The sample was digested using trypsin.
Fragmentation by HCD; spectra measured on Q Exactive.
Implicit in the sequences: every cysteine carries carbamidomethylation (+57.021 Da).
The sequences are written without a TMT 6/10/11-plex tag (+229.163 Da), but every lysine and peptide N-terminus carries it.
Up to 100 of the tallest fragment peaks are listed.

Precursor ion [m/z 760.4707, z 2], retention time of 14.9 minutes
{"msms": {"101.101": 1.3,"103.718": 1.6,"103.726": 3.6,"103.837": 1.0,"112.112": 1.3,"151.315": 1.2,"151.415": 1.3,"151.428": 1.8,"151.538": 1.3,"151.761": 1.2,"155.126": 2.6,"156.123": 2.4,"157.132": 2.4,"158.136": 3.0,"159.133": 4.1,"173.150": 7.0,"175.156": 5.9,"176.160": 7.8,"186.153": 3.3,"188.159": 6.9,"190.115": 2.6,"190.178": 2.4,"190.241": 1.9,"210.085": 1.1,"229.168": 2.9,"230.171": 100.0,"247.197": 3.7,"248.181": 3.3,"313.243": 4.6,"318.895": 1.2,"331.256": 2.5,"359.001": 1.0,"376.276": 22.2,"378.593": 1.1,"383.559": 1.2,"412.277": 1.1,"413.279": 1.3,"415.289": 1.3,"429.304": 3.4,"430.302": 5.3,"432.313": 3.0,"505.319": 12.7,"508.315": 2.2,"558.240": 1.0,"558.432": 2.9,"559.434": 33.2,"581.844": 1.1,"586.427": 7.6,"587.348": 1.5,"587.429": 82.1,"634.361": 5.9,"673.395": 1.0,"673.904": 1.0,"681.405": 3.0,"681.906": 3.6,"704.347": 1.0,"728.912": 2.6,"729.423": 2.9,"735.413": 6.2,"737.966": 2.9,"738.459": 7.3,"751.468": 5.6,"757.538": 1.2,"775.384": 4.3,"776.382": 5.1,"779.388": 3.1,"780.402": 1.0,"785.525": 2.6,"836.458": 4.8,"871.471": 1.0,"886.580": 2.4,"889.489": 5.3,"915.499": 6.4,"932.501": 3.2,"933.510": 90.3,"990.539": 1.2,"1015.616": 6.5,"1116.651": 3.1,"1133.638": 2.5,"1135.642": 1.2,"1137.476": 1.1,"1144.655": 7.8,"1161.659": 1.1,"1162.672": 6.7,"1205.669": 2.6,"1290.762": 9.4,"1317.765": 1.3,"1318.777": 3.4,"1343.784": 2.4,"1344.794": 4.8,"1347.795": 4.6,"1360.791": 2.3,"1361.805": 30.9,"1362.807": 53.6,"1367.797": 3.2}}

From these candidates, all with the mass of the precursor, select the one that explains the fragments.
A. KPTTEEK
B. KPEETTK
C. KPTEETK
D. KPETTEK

KPTTEEK, option A.

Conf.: near certain, 99%
Fragment assignments: 230.171 = intact tag; 376.276 = y_1+; 505.319 = y_2+; 508.315 = b_5++; 558.240 = int. PTTEE; 559.434 = a_1+; 587.429 = b_1+; 634.361 = y_3+; 735.413 = y_4+; 751.468 = precursor-H2O++; 757.538 = a_3+; 785.525 = b_3+; 836.458 = y_5+; 886.580 = b_4+; 915.499 = y_6-H2O+; 933.510 = y_6+; 1015.616 = b_5+; 1144.655 = b_6+